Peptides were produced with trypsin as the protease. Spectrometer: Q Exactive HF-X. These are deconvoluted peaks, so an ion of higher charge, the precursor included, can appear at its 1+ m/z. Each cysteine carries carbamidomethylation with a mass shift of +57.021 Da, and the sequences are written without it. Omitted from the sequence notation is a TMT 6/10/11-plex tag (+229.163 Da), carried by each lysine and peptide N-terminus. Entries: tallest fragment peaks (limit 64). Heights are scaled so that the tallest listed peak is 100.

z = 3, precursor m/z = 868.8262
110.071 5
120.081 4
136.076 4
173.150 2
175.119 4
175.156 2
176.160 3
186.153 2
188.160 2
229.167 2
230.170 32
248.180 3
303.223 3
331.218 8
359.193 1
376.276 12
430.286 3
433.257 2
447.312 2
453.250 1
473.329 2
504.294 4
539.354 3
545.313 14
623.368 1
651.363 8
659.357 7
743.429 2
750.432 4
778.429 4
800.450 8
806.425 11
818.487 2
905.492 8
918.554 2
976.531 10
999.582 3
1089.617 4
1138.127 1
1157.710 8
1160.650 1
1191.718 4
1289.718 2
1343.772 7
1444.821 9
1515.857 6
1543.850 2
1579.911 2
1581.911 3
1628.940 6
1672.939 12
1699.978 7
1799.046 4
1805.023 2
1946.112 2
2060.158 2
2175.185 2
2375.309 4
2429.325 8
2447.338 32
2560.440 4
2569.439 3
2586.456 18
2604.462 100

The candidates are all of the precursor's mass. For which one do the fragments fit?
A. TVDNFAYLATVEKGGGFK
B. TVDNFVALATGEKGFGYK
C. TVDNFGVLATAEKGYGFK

Answer: B

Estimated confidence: 99%
Peak identities: 120.081 (F immonium); 136.076 (Y immonium); 230.170 (cleaved tag); 303.223 (a1); 331.218 (b1); 376.276 (y1); 430.286 (b2); 545.313 (b3); 659.357 (b4); 743.429 (y4); 778.429 (a5); 800.450 (y5); 806.425 (b5); 905.492 (b6); 976.531 (b7); 1089.617 (b8); 1157.710 (y6); 1160.650 (b9); 1343.772 (y8); 1444.821 (y9); 1515.857 (y10); 1628.940 (y11); 1699.978 (y12); 1799.046 (y13); 1805.023 (b13); 1946.112 (y14); 2060.158 (y15); 2175.185 (y16); 2604.462 (prec)